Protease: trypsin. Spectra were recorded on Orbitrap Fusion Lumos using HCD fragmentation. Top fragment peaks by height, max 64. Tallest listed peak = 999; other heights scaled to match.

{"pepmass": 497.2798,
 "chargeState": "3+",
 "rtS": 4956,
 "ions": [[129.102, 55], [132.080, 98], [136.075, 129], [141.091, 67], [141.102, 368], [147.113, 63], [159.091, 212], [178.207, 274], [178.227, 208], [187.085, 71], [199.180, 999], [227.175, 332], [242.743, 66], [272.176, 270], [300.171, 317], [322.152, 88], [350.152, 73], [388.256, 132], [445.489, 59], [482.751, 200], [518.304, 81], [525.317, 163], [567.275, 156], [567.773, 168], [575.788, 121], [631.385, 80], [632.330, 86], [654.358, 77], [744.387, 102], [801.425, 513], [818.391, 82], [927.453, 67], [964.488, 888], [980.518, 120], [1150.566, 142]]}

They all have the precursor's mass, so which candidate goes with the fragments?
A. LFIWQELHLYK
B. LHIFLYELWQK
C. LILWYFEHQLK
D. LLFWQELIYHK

Answer C: LILWYFEHQLK.

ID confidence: very high, 99%
Fragment ions: 147.11 is y1, 388.26 is y3, 525.32 is y4, 654.36 is y5, 801.43 is y6, 964.49 is y7, 482.75 is y7^2, 1150.57 is y8, 575.79 is y8^2, 632.33 is y9^2, 227.18 is b2, 129.10 is y1-H2O, 567.28 is y8-NH3^2, 199.18 is a2, 272.18 is LW-CO internal, 300.17 is LW internal, 350.15 is WY internal, 136.08 is Y immonium, 159.09 is W immonium, 567.77 is y8-NH3^2 M+1